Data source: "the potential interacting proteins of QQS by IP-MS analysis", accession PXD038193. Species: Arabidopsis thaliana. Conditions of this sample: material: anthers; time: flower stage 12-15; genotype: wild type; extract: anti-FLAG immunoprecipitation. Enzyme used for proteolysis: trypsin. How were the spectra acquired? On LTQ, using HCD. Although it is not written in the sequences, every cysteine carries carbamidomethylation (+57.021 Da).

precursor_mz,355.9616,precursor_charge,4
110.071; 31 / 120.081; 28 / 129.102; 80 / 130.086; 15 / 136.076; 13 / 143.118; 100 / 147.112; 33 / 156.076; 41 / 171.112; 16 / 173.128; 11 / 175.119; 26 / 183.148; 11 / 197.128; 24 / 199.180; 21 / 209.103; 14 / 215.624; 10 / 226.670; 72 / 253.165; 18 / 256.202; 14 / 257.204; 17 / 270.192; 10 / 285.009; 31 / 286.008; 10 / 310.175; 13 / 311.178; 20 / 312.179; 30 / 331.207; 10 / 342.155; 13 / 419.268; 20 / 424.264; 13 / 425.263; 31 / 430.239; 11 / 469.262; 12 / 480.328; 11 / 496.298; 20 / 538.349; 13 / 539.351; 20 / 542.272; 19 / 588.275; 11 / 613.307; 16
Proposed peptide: ELLKPSASVALHR
Probability correct: 0.90
PTMs: none
Chemical formula: C63H109N19O18
Calculated mass: 1419.8198 Da
Mass error: -1.8 ppm
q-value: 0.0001
Order not fixed by the main ion series: E1-K4, P5-V9
Fragment assignments: 110.071 = imm H; 175.119 = y1; 312.179 = y2; 425.263 = y3; 469.262 = y9^2; 496.298 = y4